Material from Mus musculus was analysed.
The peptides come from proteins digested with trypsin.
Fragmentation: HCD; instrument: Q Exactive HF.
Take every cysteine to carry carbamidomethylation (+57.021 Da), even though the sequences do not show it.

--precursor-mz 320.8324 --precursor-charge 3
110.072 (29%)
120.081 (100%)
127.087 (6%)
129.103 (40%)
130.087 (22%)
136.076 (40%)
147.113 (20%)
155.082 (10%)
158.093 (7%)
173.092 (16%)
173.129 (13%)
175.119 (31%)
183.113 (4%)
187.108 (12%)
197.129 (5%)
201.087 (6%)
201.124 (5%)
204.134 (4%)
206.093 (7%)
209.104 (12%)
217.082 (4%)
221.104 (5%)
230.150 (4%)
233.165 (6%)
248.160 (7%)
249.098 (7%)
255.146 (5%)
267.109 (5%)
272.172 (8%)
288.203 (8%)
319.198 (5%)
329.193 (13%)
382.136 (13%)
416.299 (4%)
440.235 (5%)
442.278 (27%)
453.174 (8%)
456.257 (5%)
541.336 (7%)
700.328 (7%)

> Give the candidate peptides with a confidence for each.
FIDEHATK [0.99]

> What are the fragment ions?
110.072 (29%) imm(H)
120.081 (100%) imm(F)
127.087 (6%) ?
129.103 (40%) y1-18
130.087 (22%) y1-17
136.076 (40%) ?
147.113 (20%) y1
155.082 (10%) ?
158.093 (7%) ?
173.092 (16%) ?
173.129 (13%) ?
175.119 (31%) ?
183.113 (4%) ?
187.108 (12%) ?
197.129 (5%) ?
201.087 (6%) ?
201.124 (5%) ?
204.134 (4%) ?
206.093 (7%) ?
209.104 (12%) ?
217.082 (4%) ?
221.104 (5%) ?
230.150 (4%) y2-18
233.165 (6%) a2
248.160 (7%) y2
249.098 (7%) ?
255.146 (5%) ?
267.109 (5%) ?
272.172 (8%) ?
288.203 (8%) ?
319.198 (5%) y3
329.193 (13%) ?
382.136 (13%) int DEH
416.299 (4%) ?
440.235 (5%) ?
442.278 (27%) ?
453.174 (8%) int DEHA
456.257 (5%) y4
541.336 (7%) ?
700.328 (7%) y6

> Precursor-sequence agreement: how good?
The deviation from the calculated m/z of 320.8310 is +4.3 ppm.

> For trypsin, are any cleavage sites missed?
No missed cleavages.

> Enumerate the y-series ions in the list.
y1, y2, y3, y4 and y6.

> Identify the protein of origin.
Protein disulfide-isomerase A4 (Pdia4, P08003), residues 623 to 630.